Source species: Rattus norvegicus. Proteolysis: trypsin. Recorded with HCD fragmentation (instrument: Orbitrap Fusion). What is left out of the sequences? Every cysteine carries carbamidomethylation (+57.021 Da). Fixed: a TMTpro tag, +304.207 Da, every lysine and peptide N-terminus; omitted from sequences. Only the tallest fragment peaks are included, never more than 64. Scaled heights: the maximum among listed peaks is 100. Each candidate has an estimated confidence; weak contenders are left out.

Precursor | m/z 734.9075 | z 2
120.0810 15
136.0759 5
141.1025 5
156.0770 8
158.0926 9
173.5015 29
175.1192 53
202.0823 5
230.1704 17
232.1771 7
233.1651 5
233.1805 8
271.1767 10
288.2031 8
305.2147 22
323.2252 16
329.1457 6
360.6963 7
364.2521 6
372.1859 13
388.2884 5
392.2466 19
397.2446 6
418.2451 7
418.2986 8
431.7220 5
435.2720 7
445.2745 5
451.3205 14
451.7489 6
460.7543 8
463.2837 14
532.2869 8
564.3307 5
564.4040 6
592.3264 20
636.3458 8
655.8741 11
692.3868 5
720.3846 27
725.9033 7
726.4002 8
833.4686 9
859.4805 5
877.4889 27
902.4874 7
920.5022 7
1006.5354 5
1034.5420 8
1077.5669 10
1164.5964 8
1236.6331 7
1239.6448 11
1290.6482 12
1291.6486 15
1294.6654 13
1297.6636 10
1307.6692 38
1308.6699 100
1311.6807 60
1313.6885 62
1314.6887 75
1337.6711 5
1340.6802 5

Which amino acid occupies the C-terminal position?
Arginine (R)

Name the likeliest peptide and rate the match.
SAEQLSNFLR (confidence 0.99)

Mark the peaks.
- Imm-F, 120.0810
- y1-NH3, 158.0926
- y1, 175.1192
- y2-NH3, 271.1767
- y2, 288.2031
- cleaved tag, 305.2147
- internal-AEQ, 329.1457
- a1, 364.2521
- b1, 392.2466
- y3-NH3, 418.2451
- y3, 435.2720
- b2-H2O, 445.2745
- b2, 463.2837
- y4-NH3, 532.2869
- a3, 564.3307
- b3, 592.3264
- y5, 636.3458
- a4, 692.3868
- b4, 720.3846
- precursor-H2O²⁺, 725.9033
- precursor-NH3²⁺, 726.4002
- b5, 833.4686
- y7-H2O, 859.4805
- y7, 877.4889
- b6-H2O, 902.4874
- b6, 920.5022
- y8, 1006.5354
- b7, 1034.5420
- y9, 1077.5669
- b8-NH3, 1164.5964